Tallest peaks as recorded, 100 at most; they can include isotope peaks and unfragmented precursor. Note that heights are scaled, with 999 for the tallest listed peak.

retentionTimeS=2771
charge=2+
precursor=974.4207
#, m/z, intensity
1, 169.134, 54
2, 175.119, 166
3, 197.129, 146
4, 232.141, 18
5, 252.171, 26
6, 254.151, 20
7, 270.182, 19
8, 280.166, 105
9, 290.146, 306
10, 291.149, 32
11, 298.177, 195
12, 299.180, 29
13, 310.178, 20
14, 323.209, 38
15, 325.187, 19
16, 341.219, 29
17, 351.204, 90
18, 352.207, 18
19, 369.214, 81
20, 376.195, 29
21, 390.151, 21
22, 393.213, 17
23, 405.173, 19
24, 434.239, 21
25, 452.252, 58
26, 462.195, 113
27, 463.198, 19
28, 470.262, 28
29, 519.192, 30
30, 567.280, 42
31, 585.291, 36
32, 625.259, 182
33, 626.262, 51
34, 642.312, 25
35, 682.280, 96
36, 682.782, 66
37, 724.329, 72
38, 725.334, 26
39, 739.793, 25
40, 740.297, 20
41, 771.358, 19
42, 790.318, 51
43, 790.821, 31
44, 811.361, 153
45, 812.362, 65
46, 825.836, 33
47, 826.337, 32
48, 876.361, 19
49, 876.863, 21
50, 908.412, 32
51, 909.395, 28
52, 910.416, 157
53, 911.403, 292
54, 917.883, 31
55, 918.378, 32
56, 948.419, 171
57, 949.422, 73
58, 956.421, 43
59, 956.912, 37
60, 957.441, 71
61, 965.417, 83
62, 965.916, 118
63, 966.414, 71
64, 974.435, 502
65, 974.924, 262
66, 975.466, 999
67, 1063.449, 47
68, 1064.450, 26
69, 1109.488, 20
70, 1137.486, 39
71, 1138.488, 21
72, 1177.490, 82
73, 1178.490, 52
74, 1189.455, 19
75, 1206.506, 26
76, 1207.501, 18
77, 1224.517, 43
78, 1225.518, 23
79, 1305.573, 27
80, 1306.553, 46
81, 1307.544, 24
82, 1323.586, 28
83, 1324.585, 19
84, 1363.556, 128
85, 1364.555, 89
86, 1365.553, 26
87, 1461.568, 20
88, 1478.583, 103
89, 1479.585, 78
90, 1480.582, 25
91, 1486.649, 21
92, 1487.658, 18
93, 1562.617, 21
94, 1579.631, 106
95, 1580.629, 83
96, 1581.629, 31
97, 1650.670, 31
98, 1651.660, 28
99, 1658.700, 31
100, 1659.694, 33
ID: [Delta:H(2)C(2)]-LGTATDGENDHSVYGDDR
Certainty: outside chance
Measured neutral mass: 1946.827 Da
Peak identities: 169.134 -> a2 | 175.119 -> y1 | 197.129 -> b2 | 270.182 -> a3 | 280.166 -> b3-H2O | 290.146 -> y2 | 291.149 -> y2 isotope | 298.177 -> b3 | 299.180 -> b3 isotope | 341.219 -> a4 | 351.204 -> b4-H2O | 352.207 -> b4-H2O isotope | 369.214 -> b4 | 405.173 -> y3 | 452.252 -> b5-H2O | 462.195 -> y4 | 463.198 -> y4 isotope | 470.262 -> b5 | 567.280 -> b6-H2O | 585.291 -> b6 | 625.259 -> y5 | 626.262 -> y5 isotope | 642.312 -> b7 | 682.280 -> y12^2+ | 682.782 -> y12^2+ isotope | 724.329 -> y6 | 725.334 -> y6 isotope | 739.793 -> y13^2+ | 740.297 -> y13^2+ isotope | 771.358 -> b8 | 790.318 -> y14^2+ | 790.821 -> y14^2+ isotope | 811.361 -> y7 | 812.362 -> y7 isotope | 825.836 -> y15^2+ | 826.337 -> y15^2+ isotope | 876.361 -> y16^2+ | 876.863 -> y16^2+ isotope | 948.419 -> y8 | 949.422 -> y8 isotope | 965.417 -> precursor-H2O^2+ | 965.916 -> precursor-NH3^2+ | 966.414 -> precursor-NH3^2+ isotope | 1063.449 -> y9 | 1064.450 -> y9 isotope | 1109.488 -> a11 | 1137.486 -> b11 | 1138.488 -> b11 isotope | 1177.490 -> y10 | 1178.490 -> y10 isotope | 1206.506 -> b12-H2O | 1207.501 -> b12-H2O isotope | 1224.517 -> b12 | 1225.518 -> b12 isotope | 1305.573 -> b13-H2O | 1323.586 -> b13 | 1324.585 -> b13 isotope | 1363.556 -> y12 | 1364.555 -> y12 isotope | 1365.553 -> y12 2nd isotope | 1461.568 -> y13-NH3 | 1478.583 -> y13 | 1479.585 -> y13 isotope | 1480.582 -> y13 2nd isotope | 1486.649 -> b14 | 1487.658 -> b14 isotope | 1562.617 -> y14-NH3 | 1579.631 -> y14 | 1580.629 -> y14 isotope | 1581.629 -> y14 2nd isotope | 1650.670 -> y15 | 1651.660 -> y15 isotope | 1658.700 -> b16 | 1659.694 -> b16 isotope

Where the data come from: Species: Bombyx mori. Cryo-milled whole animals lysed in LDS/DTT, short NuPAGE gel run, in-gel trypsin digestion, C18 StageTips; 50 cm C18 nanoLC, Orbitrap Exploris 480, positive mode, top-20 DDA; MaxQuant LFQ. Protein cleavage by trypsin. Instrument used: Orbitrap Exploris 480. Fragmentation used: HCD.